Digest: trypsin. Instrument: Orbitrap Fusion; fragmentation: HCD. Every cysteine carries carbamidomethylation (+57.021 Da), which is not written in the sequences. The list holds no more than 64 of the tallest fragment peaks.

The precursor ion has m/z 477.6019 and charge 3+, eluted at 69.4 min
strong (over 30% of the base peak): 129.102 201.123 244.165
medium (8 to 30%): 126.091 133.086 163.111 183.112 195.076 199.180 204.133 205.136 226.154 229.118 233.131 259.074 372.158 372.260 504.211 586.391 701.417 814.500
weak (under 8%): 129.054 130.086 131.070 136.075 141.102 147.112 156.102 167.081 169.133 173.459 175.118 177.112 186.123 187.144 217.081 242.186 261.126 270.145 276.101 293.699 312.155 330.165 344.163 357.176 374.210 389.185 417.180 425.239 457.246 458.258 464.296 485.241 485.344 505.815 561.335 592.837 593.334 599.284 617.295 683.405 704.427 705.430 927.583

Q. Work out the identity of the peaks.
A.
129.102  y_1-H2O
130.086  y_1-NH3
147.112  y_1
201.123  a_2
217.081  internal-DT
226.154  y_2-H2O
229.118  b_2
233.131  internal-M[Oxidation]L-CO
242.186  internal-LK
244.165  y_2
261.126  internal-M[Oxidation]L
276.101  internal-QM[Oxidation]
293.699  y_5++
312.155  internal-IDT-H2O
330.165  internal-IDT
357.176  b_3
372.260  y_3
374.210  internal-M[Oxidation]LI
389.185  internal-LQM[Oxidation]
458.258  internal-DTLK
464.296  y_8++
485.344  y_4
504.211  b_4
586.391  y_5
592.837  y_10-H2O++
593.334  y_10-NH3++
599.284  b_5-H2O
617.295  b_5
683.405  y_6-H2O
701.417  y_6
814.500  y_7
927.583  y_8

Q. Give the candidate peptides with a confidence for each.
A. DLQM[Oxidation]LIDTLKPK [secure, 99%]